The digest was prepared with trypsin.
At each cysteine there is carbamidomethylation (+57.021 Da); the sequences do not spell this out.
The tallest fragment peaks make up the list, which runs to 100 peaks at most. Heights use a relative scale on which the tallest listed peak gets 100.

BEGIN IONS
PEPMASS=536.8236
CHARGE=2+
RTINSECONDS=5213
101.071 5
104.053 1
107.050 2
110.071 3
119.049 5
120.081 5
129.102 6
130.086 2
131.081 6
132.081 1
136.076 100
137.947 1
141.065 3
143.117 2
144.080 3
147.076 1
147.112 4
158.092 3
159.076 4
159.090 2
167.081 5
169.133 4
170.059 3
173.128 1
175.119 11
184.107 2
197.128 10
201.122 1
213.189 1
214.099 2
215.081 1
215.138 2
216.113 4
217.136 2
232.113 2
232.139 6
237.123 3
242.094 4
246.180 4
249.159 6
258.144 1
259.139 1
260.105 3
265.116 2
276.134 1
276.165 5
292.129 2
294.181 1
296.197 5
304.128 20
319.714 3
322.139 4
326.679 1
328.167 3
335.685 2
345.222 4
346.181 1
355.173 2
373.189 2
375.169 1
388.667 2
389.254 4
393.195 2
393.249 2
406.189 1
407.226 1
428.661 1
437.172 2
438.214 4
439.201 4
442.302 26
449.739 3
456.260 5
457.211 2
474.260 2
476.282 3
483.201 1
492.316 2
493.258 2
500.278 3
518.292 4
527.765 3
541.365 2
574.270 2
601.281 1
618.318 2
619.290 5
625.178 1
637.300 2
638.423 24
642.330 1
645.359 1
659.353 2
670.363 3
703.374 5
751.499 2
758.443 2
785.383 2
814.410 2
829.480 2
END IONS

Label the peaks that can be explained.
- 147.11: y1 +K
- 246.18: y2 +V
- 442.30: y4 +PV
- 541.37: y5 +V
- 638.42: y6 +P
- 319.71: y6^2
- 751.50: y7 +I
- 159.08: b2 +GT
- 322.14: b3 +Y
- 129.10: y1-H2O
- 130.09: y1-NH3
- 141.07: b2-H2O
- 304.13: b3-H2O
- 131.08: a2
- 169.13: int. PV-CO
- 197.13: int. PV
- 237.12: int. TY-CO
- 265.12: int. TY
- 294.18: int. PVP
- 296.20: int. VPV
- 393.25: int. PVPV
- 492.32: int. PVPVV
- 136.08: immonium Y

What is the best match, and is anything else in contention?
GTYIPVPVVK [very strong]

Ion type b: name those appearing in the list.
b2 and b3.